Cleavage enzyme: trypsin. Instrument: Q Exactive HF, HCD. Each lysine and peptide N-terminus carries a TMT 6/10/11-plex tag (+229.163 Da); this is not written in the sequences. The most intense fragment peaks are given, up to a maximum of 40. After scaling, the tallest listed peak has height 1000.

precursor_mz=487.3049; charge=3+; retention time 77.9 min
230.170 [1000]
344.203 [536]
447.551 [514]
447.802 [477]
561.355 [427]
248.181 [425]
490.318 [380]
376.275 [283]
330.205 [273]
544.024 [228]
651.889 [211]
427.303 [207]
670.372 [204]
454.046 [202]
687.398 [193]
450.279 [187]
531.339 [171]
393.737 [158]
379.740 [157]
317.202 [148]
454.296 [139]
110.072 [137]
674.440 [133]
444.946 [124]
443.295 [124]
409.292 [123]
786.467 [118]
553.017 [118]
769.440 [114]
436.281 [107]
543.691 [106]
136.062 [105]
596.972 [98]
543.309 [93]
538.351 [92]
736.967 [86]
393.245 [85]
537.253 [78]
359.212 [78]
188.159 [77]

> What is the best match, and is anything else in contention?
* RTAEVLANK, probability 99%

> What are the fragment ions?
376.275 is y1, 490.318 is y2, 561.355 is y3, 674.440 is y4, 687.398 is b4, 344.203 is b4^2, 786.467 is b5, 393.737 is b5^2, 450.279 is b6^2, 670.372 is b4-NH3, 769.440 is b5-NH3, 230.170 is intact tag

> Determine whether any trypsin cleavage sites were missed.
After R1; 1 in total.

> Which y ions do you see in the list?
y1, y2, y3 and y4.